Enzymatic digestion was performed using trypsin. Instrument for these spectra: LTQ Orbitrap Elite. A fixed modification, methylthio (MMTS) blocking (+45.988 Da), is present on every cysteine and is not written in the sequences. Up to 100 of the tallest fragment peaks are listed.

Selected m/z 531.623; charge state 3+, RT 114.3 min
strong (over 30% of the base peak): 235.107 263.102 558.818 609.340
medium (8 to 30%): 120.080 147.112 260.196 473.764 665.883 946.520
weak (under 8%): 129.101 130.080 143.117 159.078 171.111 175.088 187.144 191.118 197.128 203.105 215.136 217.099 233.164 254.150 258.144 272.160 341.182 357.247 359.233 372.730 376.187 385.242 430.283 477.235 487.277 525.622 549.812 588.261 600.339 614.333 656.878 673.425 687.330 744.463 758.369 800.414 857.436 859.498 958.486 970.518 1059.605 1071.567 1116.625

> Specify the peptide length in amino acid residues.
The peptide is 15 residues long.

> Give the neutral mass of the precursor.
1591.847 Da. Working: subtract the proton mass 1.00728 from the m/z, then multiply by 3.

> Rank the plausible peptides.
1. DFLTGLSDADKAVLK 99%

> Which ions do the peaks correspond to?
- y(1), 147.112
- y(2), 260.196
- y(6), 673.425
- y(7), 744.463
- y(7)++, 372.730
- y(9), 946.520
- y(9)++, 473.764
- y(10), 1059.605
- y(11), 1116.625
- y(11)++, 558.818
- y(12)++, 609.340
- y(13)++, 665.883
- b(2), 263.102
- b(3), 376.187
- b(4), 477.235
- y(1)-H2O, 129.101
- y(11)-H2O++, 549.812
- y(12)-H2O++, 600.339
- y(13)-H2O++, 656.878
- a(2), 235.107
- parent-H2O+++, 525.622
- GL-CO internal, 143.117
- GL internal, 171.111
- LTG-H2O internal, 254.150
- GLS internal, 258.144
- LTG internal, 272.160
- LTGL internal, 385.242
- immonium F, 120.080